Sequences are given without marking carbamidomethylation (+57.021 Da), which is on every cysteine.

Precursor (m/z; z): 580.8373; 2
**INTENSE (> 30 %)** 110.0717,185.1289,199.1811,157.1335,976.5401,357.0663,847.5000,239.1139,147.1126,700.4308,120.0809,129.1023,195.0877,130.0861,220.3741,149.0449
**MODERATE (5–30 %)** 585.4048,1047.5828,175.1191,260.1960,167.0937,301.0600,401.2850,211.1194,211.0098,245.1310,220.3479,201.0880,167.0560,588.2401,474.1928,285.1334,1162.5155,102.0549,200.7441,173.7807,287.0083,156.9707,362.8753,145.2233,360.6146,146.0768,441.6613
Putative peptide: LAEFDALLIR (99%)
Modified residues: none
Formula: C54H89N13O15
Theoretical neutral mass: 1159.6601 Da
Error: -0.1 ppm
Share of listed intensity explained: 38%
Backbone bonds with an ion: 7 of 9
Peak identities:
imm(E) 102.05
imm(F) 120.08
a2 157.13
y1 175.12
b2 185.13
y3 401.29
y5 585.40
y6 700.43
y7 847.50
y8 976.54
y9 1047.58

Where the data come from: Proteolysis was carried out with trypsin. Tandem mass spectra were obtained on Orbitrap Fusion. Processing: isotope clusters collapsed and converted to charge 1; other peaks left as measured.